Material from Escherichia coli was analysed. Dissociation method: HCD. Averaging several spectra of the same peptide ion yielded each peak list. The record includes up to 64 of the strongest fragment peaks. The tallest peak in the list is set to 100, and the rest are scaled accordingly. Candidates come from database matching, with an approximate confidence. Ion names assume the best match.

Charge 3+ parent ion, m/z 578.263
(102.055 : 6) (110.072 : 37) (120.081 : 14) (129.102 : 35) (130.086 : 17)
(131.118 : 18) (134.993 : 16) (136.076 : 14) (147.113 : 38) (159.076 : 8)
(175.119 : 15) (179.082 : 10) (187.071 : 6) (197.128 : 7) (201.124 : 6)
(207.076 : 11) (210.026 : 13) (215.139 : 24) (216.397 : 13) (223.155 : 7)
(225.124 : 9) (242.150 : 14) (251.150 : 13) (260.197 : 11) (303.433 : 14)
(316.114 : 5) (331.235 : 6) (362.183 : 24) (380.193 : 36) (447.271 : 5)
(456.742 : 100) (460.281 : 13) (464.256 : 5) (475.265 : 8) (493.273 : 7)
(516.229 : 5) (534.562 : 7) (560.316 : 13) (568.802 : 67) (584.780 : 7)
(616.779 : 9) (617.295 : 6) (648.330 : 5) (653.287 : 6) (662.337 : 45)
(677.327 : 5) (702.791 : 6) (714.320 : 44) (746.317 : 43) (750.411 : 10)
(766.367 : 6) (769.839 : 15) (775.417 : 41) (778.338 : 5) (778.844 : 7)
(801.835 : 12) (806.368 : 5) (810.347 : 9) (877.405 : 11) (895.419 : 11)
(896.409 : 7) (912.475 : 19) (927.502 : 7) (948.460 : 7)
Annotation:
* 102.055 = imm E
* 120.081 = imm F
* 136.076 = imm Y
* 175.119 = y1
* 225.124 = b2-NH3
* 242.150 = b2
* 584.780 = y8-CH4SO(2+)
* 616.779 = y8(2+)
* 714.320 = y11-CH4SO(2+)
* 746.317 = y11(2+)
* 778.338 = y12-CH4SO(2+)
* 778.844 = y12-CH4SO(2+) isotope
* 801.835 = y12-NH3(2+)
* 810.347 = y12(2+)
Match: LQSGDEYFREM[Oxidation]WR (strong, 90%)
Modified residues: oxidation on M11
Cleavages seen: 4 of 12
Source protein: Arginine--tRNA ligase (argS, P11875)
Protein positions: 217-229
Stretches of unproven order: S3-D5, E6-W12